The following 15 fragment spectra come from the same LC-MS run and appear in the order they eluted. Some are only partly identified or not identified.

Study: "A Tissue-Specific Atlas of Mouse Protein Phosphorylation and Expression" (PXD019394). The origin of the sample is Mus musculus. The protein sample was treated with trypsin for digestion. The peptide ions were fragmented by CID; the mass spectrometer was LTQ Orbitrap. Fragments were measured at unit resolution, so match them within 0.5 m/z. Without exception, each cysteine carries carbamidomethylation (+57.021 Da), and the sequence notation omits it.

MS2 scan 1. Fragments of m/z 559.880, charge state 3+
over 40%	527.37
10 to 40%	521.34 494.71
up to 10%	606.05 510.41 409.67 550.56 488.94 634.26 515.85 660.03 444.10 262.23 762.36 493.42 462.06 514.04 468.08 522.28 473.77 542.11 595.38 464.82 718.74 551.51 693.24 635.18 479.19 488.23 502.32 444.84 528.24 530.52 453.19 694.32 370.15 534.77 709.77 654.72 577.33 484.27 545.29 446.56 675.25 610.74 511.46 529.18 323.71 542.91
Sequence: S(+79.97)GSRPQS(+79.97)PSGDAESR [0.55]; SGS(+79.97)RPQS(+79.97)PSGDAESR [0.45]
The doubt is over which residue is modified.
From protein: Kelch repeat and BTB domain-containing protein 11 (Kbtbd11, Q8BNW9); Organism: Mus musculus; Measured neutral mass: 1676.618 Da
Fragment assignments, taking the likeliest candidate:
262.23  y2
409.67  y8(2+)
462.06  y4
468.08  b4
473.77  b9-H3PO4(2+)
493.42  y9(2+)
527.37  parent-H3PO4(3+)
606.05  y11(2+)
634.26  y6
635.18  y6 13C
660.03  b13-H3PO4(2+)
762.36  b7-H3PO4

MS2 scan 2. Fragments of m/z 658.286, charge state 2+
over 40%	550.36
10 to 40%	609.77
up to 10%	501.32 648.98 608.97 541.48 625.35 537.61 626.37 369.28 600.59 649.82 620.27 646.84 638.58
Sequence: SEPPGSGS(+79.97)PAPPR [0.70]; SEPPGS(+79.97)GSPAPPR [0.15]
The doubt is over which residue is modified.
From protein: G patch domain-containing protein 8 (Gpatch8, A2A6A1); Organism: Mus musculus; Measured neutral mass: 1314.557 Da
Fragment assignments, taking the likeliest candidate:
501.32  y11-H3PO4(2+)
541.48  y11-H2O(2+)
550.36  y11(2+)
609.77  parent-H3PO4(2+)

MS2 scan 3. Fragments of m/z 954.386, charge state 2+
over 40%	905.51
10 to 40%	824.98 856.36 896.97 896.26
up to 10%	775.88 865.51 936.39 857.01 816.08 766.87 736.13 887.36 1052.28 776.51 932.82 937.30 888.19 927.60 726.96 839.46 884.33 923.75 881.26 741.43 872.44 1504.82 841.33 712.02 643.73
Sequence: MQPQS(+79.97)SGSLRS(+79.97)NAGAEK [0.30]; MQPQSS(+79.97)GSLRS(+79.97)NAGAEK [0.15]; MQPQSSGS(+79.97)LRS(+79.97)NAGAEK [0.15]; MQPQS(+79.97)SGS(+79.97)LRSNAGAEK [0.15]; something else [0.25]
The doubt is over which residue is modified.
Measured neutral mass: 1906.757 Da
Fragment assignments, taking the likeliest candidate:
775.88  y15-H3PO4(2+)
816.08  y15-H2O(2+)
824.98  y15(2+)
865.51  b8-H2O
905.51  parent-H3PO4(2+)
927.60  y9-H3PO4

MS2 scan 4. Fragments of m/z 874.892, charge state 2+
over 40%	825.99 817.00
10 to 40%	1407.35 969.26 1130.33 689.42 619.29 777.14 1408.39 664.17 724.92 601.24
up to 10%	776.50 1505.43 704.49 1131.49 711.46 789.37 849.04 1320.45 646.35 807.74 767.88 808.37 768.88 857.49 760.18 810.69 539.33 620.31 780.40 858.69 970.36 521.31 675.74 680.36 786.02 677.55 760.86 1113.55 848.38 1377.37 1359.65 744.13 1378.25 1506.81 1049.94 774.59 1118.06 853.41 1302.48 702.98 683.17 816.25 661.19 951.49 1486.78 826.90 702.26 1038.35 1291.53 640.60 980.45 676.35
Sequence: TQAAGPSS(+79.97)PPRPPT(+79.97)PK [0.90]; TQAAGPS(+79.97)SPPRPPT(+79.97)PK [0.05]
The doubt is over which residue is modified.
Monoisotopic mass: 1747.7696 Da; Explained intensity: 54%; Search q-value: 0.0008; From protein: DNA repair protein XRCC1 (Xrcc1, Q60596); Organism: Mus musculus; Measured neutral mass: 1747.769 Da
Fragment assignments, taking the likeliest candidate:
521.31  y5-H3PO4
601.24  y5-H2O
619.29  y5
620.31  y5 13C
689.42  y12(2+)
724.92  y13(2+)
825.99  parent-H3PO4(2+)
951.49  y8-H2O
969.26  y8
970.36  y8 13C
1038.35  y9-H3PO4
1130.33  b11
1131.49  b11 13C
1302.48  y11-H2O
1320.45  y11
1377.37  y12
1378.25  y12 13C
1407.35  b14-H3PO4
1408.39  b14-H3PO4 13C
1505.43  b14

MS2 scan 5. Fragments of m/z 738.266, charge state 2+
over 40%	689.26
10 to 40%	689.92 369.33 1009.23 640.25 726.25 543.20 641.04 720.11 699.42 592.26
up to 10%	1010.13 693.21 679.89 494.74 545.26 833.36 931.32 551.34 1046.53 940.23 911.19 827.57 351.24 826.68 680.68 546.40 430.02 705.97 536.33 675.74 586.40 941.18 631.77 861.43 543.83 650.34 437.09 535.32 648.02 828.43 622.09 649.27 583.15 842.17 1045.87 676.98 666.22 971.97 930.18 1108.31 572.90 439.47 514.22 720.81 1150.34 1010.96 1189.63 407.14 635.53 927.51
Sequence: YEHDS(+79.97)DLS(+79.97)PPR [0.99]
Monoisotopic mass: 1474.5167 Da; Explained intensity: 52%; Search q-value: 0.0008; From protein: BUD13 homolog (Bud13, Q8R149); Organism: Mus musculus; Measured neutral mass: 1474.517 Da
Fragment assignments:
351.24  y3-H2O
369.33  y3
536.33  y4
543.20  y9-H3PO4(2+)
545.26  b4
551.34  y5-H3PO4
592.26  y9(2+)
689.26  parent-H3PO4(2+)
833.36  y7-H3PO4
931.32  y7
940.23  b7
941.18  b7 13C
1009.23  b8-H3PO4
1010.13  b8-H3PO4 13C
1046.53  y8

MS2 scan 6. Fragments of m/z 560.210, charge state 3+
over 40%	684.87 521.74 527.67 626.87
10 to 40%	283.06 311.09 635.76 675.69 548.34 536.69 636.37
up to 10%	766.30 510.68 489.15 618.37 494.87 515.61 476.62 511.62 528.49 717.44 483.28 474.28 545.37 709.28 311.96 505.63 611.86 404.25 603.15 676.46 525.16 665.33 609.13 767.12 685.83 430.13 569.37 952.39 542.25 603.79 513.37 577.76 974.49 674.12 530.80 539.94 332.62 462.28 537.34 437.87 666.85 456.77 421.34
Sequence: FYYSS(+79.97)GSSS(+79.97)PTHAK [0.40]; FYYSSGS(+79.97)SS(+79.97)PTHAK [0.15]; FYYS(+79.97)SGSSS(+79.97)PTHAK [0.15]; FYYSS(+79.97)GSS(+79.97)SPTHAK [0.05]; something else [0.25]
The doubt is over which residue is modified.
Measured neutral mass: 1677.608 Da
Fragment assignments, taking the likeliest candidate:
283.06  a2
311.09  b2
474.28  b3
510.68  y10-H3PO4(2+)
527.67  parent-H3PO4(3+)
635.76  y12-H3PO4(2+)
675.69  y12-H2O(2+)
684.87  y12(2+)
709.28  y7-H3PO4
717.44  y13-H3PO4(2+)
766.30  y13(2+)

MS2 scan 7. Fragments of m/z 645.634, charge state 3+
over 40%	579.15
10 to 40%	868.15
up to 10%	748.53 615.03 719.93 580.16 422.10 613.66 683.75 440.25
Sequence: TVPAAGPLPGRSS(+79.97)PAGS(+79.97)PR [0.60]; TVPAAGPLPGRS(+79.97)SPAGS(+79.97)PR [0.15]; TVPAAGPLPGRS(+79.97)S(+79.97)PAGSPR [0.10]
The doubt is over which residue is modified.
From protein: non-specific serine/threonine protein kinase (Pak6, B2RWY1); Organism: Mus musculus; Measured neutral mass: 1933.880 Da
Fragment assignments, taking the likeliest candidate:
440.25  b5
579.15  y17(3+)
615.03  y11(2+)
719.93  y13(2+)
748.53  y14(2+)
868.15  y17(2+)

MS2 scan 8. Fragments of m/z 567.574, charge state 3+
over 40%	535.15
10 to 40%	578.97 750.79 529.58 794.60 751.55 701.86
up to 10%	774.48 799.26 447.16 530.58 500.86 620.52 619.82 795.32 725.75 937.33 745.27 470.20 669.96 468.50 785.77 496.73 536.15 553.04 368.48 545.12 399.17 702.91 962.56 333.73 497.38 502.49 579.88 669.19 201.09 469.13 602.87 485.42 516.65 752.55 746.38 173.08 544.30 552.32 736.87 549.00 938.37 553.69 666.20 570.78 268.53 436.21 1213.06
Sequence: ISYT(+79.97)PPES(+79.97)PVASHR [0.99]
Monoisotopic mass: 1699.7008 Da; Explained intensity: 64%; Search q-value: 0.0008; From protein: Transcription factor ETV6 (Etv6, P97360); Organism: Mus musculus; Measured neutral mass: 1699.700 Da
Fragment assignments:
333.73  y6(2+)
368.48  y7-H3PO4(2+)
399.17  y3
447.16  b4-H3PO4
470.20  y4
535.15  parent-H3PO4(3+)
544.30  b5-H3PO4
545.12  b4
578.97  y10(2+)
620.52  y11-H3PO4(2+)
701.86  y12-H3PO4(2+)
745.27  y13-H3PO4(2+)
750.79  y12(2+)
794.60  y13(2+)
937.33  b8-H3PO4
938.37  b8-H3PO4 13C
962.56  y8

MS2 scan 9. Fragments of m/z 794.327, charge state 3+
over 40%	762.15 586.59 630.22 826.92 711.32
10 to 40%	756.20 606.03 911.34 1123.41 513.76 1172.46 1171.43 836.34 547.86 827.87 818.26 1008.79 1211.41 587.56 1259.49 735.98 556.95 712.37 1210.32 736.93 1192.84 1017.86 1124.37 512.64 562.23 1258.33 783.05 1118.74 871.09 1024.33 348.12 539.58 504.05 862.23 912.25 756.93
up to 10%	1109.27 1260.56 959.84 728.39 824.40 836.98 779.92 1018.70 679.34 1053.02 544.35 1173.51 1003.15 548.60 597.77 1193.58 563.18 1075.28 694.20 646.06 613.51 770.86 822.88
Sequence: RSS(+79.97)PDDGNDVSPYSLS(+79.97)PVSNK [0.70]; RS(+79.97)SPDDGNDVSPYSLS(+79.97)PVSNK [0.15]; something else [0.15]
The doubt is over which residue is modified.
From protein: Fizzy-related protein homolog (Fzr1, Q9R1K5); Organism: Mus musculus; Measured neutral mass: 2379.959 Da
Fragment assignments, taking the likeliest candidate:
348.12  y3
512.64  b9(2+)
544.35  y5
556.95  b11-H3PO4(2+)
562.23  b10(2+)
586.59  y10(2+)
606.03  b11(2+) or b5-NH3
630.22  y11(2+) or y12-H3PO4(2+)
679.34  y12(2+)
694.20  y6-NH3
711.32  y6
712.37  y6 13C
735.98  b13(2+)
762.15  parent-H3PO4(3+)
824.40  y7
826.92  b15-H2O(2+)
911.34  y8
912.25  y8 13C
1017.86  b18(2+)
1024.33  b9
1123.41  b10
1124.37  b10 13C
1171.43  y10
1210.32  b11

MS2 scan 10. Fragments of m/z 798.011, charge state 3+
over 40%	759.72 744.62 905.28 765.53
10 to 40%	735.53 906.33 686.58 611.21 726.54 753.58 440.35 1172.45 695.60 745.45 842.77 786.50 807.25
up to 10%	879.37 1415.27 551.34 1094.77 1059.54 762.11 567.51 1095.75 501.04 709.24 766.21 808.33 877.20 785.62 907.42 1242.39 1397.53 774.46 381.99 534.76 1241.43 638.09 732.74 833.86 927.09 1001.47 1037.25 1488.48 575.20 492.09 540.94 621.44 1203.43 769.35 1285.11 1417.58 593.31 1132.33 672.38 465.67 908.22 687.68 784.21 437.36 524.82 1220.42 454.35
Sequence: (-17.03)-QGGRCS(+79.97)PVPGLSSS(+79.97)PSGSPLHGK [0.65]; (-17.03)-QGGRCS(+79.97)PVPGLSS(+79.97)SPSGSPLHGK [0.15]; (-17.03)-QGGRCS(+79.97)PVPGLS(+79.97)SSPSGSPLHGK [0.15]
The doubt is over which residue is modified.
From protein: BCAS3 microtubule associated cell migration factor (Bcas3, Q8CCN5); Organism: Mus musculus; Measured neutral mass: 2391.011 Da
Fragment assignments, taking the likeliest candidate:
440.35  y9(2+)
454.35  y4
551.34  y5
567.51  y11(2+)
611.21  b6-H3PO4 or y12(2+)
709.24  b6
735.53  y15-H2O(2+)
744.62  y15(2+)
765.53  parent-H3PO4(3+)
807.25  b8-H3PO4
808.33  b8-H3PO4 13C
842.77  y17(2+)
879.37  y9
905.28  b8
906.33  b8 13C
1059.54  b10
1172.45  b11
1220.42  y12

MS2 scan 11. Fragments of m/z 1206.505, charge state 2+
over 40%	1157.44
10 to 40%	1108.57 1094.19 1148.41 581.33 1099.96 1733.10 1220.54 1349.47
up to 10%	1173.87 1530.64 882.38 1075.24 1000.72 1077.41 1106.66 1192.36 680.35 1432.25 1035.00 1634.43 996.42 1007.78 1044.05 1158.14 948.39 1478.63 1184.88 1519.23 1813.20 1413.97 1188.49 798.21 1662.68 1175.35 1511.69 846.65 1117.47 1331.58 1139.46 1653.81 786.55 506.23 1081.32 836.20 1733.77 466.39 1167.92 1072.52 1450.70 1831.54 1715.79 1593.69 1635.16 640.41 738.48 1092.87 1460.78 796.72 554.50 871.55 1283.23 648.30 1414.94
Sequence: LNS(+79.97)QES(+79.97)DEEPQISDVPHISK [0.99]
Monoisotopic mass: 2410.9931 Da; Explained intensity: 52%; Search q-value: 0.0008; From protein: Microtubule-actin cross-linking factor 1, isoforms 1/2/3/4 (Macf1, Q9QXZ0); Organism: Mus musculus; Measured neutral mass: 2410.995 Da
Fragment assignments:
506.23  b4-NH3
581.33  y5
680.35  y6
836.20  b7-H3PO4
882.38  y8
1044.05  y18-H3PO4(2+)
1094.19  b9-H3PO4
1106.66  y10-NH3
1157.44  parent-H3PO4(2+)
1175.35  b9-NH3
1192.36  b9
1220.54  y11
1331.58  y12-H2O
1349.47  y12
1478.63  y13
1530.64  b12
1634.43  b14-H3PO4
1662.68  y15-H3PO4
1733.77  b15-H3PO4
1831.54  b15

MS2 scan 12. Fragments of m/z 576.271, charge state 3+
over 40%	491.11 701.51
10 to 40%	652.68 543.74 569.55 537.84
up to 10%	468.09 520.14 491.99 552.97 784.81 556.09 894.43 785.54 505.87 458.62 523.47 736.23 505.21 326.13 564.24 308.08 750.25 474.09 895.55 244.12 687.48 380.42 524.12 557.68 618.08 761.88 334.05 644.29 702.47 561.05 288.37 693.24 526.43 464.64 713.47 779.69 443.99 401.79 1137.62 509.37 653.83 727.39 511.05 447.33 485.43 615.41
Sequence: ASS(+79.97)PS(+79.97)PPGRLYPLPK [0.90]
Monoisotopic mass: 1725.7892 Da; Explained intensity: 70%; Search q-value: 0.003; From protein: EZH inhibitory protein (Ezhip, B1B0V2); Organism: Mus musculus; Measured neutral mass: 1725.791 Da
Fragment assignments:
244.12  y2
308.08  b3-H2O
326.13  b3
468.09  y12(3+)
491.11  y13-H3PO4(3+)
543.74  parent-H3PO4(3+)
556.09  b10(2+)
569.55  y10(2+)
652.68  y11(2+) or y12-H3PO4(2+)
701.51  y12(2+)
736.23  y13-H3PO4(2+)
784.81  y13(2+)

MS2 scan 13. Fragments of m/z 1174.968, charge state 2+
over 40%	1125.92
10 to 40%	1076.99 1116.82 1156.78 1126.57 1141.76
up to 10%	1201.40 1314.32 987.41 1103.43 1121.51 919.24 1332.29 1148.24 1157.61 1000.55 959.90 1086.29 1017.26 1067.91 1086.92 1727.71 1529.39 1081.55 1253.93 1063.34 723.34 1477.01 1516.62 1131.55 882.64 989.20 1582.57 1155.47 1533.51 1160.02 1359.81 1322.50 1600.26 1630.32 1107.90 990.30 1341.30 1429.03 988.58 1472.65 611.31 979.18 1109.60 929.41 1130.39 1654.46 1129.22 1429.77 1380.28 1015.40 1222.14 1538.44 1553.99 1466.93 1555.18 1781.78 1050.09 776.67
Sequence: FSHSYLS(+79.97)DS(+79.97)DTEAKLTETSA [0.45]; FSHS(+79.97)YLSDS(+79.97)DTEAKLTETSA [0.15]; FS(+79.97)HSYLSDS(+79.97)DTEAKLTETSA [0.10]; FSHSYLS(+79.97)DSDT(+79.97)EAKLTETSA [0.10]; something else [0.20]
The doubt is over which residue is modified.
From protein: Unconventional myosin-XVIIIa (Myo18a, Q9JMH9); Organism: Mus musculus; Measured neutral mass: 2347.921 Da
Fragment assignments, taking the likeliest candidate:
919.24  b8-H3PO4
1017.26  b8
1086.29  b9-H3PO4
1125.92  parent-H3PO4(2+)
1201.40  b10-H3PO4
1516.62  y14-H3PO4
1529.39  b12
1582.57  b13-H2O
1727.71  y15

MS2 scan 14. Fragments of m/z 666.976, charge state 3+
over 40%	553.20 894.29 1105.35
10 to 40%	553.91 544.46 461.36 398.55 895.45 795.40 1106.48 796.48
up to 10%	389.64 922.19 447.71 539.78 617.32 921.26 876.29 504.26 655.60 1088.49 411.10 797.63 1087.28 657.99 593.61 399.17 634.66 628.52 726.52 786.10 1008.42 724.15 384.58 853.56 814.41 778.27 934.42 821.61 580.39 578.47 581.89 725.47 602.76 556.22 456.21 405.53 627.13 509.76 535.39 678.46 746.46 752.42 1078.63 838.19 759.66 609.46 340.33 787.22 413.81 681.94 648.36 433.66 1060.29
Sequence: LKS(+79.97)PSMAVPSPGWVAS(+79.97)PK [0.75]; LKSPS(+79.97)MAVPSPGWVAS(+79.97)PK [0.25]
The doubt is over which residue is modified.
From protein: B-cell CLL/lymphoma 9-like protein (Bcl9l, Q67FY2); Organism: Mus musculus; Measured neutral mass: 1997.906 Da
Fragment assignments, taking the likeliest candidate:
398.55  b8-H3PO4(2+) or b7(2+)
411.10  y3
447.71  b8(2+) or b9-H3PO4(2+)
461.36  y8(2+)
504.26  y10-H3PO4(2+)
539.78  b10(2+)
553.20  y10(2+)
602.76  y11(2+)
724.15  b6
778.27  b7-NH3
876.29  b8-H2O
894.29  b8
895.45  b8 13C
921.26  y8
1008.42  y9
1105.35  y10
1106.48  y10 13C

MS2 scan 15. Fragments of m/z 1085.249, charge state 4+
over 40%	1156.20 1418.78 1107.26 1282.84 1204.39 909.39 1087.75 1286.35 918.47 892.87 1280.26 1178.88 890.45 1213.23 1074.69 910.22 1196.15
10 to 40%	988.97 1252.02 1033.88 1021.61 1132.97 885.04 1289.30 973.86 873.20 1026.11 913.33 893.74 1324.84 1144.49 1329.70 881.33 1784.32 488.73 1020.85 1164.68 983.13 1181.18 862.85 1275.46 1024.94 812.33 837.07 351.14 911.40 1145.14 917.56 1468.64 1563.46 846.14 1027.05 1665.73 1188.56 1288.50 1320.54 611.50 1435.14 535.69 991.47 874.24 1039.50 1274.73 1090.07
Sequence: TSEFPTPLFSGPLEPVACGSVISEGSPLTEQEESS(+79.97)PSHDR [0.50]; TSEFPTPLFSGPLEPVACGSVISEGS(+79.97)PLTEQEESSPSHDR [0.15]; TSEFPTPLFSGPLEPVACGSVISEGSPLTEQEES(+79.97)SPSHDR [0.15]; TSEFPTPLFSGPLEPVACGSVISEGSPLT(+79.97)EQEESSPSHDR [0.05]; something else [0.15]
The doubt is over which residue is modified.
From protein: SRSF protein kinase 2 (Srpk2, O54781); Organism: Mus musculus; Measured neutral mass: 4336.967 Da
Fragment assignments, taking the likeliest candidate:
611.50  y5
873.20  b8
874.24  b8 13C
918.47  y16(2+)
983.13  y17(2+) or y27-H2O(3+)
988.97  y27(3+)
1087.75  b21(2+)
1107.26  y31(3+) or b10
1132.97  y20(2+)
1144.49  b22(2+)
1164.68  b11
1178.88  b23-H2O(2+)
1204.39  y22(2+)
1252.02  b24(2+)
1320.54  y24(2+) or y25-H3PO4(2+)